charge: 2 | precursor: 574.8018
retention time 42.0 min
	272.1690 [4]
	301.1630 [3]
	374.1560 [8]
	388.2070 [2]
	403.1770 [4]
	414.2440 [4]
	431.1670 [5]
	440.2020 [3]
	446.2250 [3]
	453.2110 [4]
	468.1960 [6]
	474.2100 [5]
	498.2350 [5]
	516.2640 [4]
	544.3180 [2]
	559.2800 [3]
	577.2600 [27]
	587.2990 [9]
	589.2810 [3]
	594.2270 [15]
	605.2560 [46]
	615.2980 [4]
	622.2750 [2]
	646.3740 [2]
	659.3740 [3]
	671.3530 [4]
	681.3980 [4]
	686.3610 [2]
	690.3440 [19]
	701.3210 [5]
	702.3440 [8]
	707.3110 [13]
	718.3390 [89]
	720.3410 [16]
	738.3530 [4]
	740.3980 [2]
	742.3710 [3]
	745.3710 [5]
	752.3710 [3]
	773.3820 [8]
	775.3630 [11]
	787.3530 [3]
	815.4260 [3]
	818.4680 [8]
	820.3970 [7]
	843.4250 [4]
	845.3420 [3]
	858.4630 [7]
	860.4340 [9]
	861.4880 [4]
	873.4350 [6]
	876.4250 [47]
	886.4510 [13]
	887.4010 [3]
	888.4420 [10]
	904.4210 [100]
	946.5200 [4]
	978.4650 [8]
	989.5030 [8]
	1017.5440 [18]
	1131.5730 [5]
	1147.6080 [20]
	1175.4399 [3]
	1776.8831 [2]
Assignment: MAQHHLWIL 0.99
Calculated mass: 1147.5961 Da
Protein: SLAM family member 5 (CD84, Q9UIB8)
Protein positions: 1-9
Neutral mass: 1147.589 Da
Residues the ladder does not order: none
Annotation: 904.4210 is b7, 718.3390 is b6, 876.4250 is a7, 605.2560 is b5, 577.2600 is a5, 690.3440 is a6, 1017.5440 is y8, 818.4680 is y6, 468.1960 is b4, 474.2100 is AQHH internal, 701.3210 is b6-NH3, 516.2640 is QHHL internal, 946.5200 is y7, 681.3980 is y5, 403.1770 is QHH internal, 440.2020 is a4, 887.4010 is b7-NH3, 388.2070 is HHL internal

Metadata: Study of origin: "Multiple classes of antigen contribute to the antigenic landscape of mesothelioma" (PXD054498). The biological source of the sample is Homo sapiens. Sample details: material: pleural effusion cells; clinical group: epithelioid malignant pleural mesothelioma; extract: HLA class I peptides (W6/32 immunoprecipitation). Was there a digestion step? No, the peptides were measured without protease treatment. The mass spectrometer used for acquisition was Bruker Daltonics timsTOF series.